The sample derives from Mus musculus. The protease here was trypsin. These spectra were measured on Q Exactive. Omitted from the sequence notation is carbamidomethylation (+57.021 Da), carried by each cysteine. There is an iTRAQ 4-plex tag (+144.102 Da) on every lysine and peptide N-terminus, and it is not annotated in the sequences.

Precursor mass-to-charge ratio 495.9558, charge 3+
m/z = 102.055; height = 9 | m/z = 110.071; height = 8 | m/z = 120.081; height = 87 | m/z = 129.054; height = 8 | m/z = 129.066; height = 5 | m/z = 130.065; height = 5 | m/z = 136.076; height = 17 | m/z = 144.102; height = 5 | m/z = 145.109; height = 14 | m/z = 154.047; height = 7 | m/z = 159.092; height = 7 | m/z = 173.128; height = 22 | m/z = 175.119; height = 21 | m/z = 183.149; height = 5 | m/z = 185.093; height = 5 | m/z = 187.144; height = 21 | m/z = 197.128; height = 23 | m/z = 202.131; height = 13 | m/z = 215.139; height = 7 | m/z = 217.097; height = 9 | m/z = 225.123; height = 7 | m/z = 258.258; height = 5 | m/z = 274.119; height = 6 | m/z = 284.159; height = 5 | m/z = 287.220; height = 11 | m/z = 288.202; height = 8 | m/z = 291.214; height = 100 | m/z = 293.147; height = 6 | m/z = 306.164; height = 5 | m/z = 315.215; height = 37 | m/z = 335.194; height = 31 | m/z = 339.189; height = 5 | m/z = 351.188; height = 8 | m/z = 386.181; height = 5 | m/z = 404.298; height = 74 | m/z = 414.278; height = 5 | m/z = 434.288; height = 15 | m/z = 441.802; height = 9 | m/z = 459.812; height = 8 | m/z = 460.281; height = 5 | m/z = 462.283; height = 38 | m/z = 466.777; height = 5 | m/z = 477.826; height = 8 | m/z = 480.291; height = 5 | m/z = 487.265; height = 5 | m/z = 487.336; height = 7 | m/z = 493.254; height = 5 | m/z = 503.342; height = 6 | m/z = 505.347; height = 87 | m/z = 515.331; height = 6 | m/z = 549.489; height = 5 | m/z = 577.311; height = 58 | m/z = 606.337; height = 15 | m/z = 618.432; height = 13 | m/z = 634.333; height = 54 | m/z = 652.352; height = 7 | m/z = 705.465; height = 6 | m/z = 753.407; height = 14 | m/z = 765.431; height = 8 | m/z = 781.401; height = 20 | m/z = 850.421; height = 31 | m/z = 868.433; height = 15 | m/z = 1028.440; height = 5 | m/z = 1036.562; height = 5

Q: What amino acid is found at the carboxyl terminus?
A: K (lysine).

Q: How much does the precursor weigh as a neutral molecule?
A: 1484.846 Da [(m/z − 1.00728) × 3].

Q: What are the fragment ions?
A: 120.081 [F immonium], 145.109 [whole tag], 187.144 [internal-IT-CO], 197.128 [internal-IT-H2O], 202.131 [b1], 215.139 [internal-IT], 287.220 [a2], 291.214 [y1], 315.215 [b2], 404.298 [y2], 434.288 [a3], 462.283 [b3], 487.336 [y3-H2O], 505.347 [y3], 577.311 [b4], 606.337 [a5], 618.432 [y4], 634.333 [b5], 705.465 [y5], 753.407 [a6], 781.401 [b6], 850.421 [b7-H2O], 868.433 [b7]

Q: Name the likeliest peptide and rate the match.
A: GIFN(deam)GFSITLK
ID confidence: 99%
Other contenders: none in contention